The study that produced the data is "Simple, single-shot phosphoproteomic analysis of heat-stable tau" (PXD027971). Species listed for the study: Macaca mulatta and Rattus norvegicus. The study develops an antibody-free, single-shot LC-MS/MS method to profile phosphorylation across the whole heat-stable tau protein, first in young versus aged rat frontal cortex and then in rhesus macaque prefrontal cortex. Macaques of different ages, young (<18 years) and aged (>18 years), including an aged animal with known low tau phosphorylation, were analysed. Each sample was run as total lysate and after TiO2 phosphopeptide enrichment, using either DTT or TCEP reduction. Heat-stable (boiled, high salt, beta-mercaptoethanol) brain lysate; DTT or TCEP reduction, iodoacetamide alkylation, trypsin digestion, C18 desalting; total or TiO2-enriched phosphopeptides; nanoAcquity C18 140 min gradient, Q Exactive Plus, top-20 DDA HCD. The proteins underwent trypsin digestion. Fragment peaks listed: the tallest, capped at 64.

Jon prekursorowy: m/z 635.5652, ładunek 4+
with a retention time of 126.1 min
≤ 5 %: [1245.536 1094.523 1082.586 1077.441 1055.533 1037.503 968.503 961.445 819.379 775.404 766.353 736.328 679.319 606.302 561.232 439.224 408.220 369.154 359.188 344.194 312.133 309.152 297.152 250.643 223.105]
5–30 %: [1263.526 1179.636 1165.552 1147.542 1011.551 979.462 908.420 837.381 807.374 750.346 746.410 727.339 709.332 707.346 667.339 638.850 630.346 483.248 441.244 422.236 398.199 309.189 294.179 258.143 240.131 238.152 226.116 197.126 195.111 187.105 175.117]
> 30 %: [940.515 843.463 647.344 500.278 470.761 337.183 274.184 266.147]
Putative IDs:
  SVATGPMT(+79.97)PQAAAPPAAPPVFPEVR: 95%
PTMs: phosphorylation on T8
Precursor mass error: -1.0 ppm
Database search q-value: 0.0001
Organism: Rattus norvegicus
Observed mass: 2538.232 Da
Annotation: 843.46: y7, 470.76: y8(2+), 940.52: y8, 337.18: int(AAPP), 266.15: int(APP), 274.18: y2, 500.28: y4, 647.34: y5, 187.11: b2, 746.41: y6, 422.24: y7(2+), 195.11: int(PP), 638.85: y12(2+), 1165.55: b13-98, 240.13: b3-18, 1179.64: y11, 197.13: int(PV), 667.34: int(PPVFPE), 258.14: b3, 175.12: y1, 294.18: int(PPV), 226.12: int(PQ), 1011.55: y9, 1263.53: b13, 727.34: b8-98, 398.20: b5-18, 441.24: int(PPVF), 483.25: y4-17, 439.22: int(PQAAA), 1094.52: b12-98, 1082.59: y10, 297.15: int(PQA), 250.64: y4(2+), 359.19: b4, 344.19: int(PVF)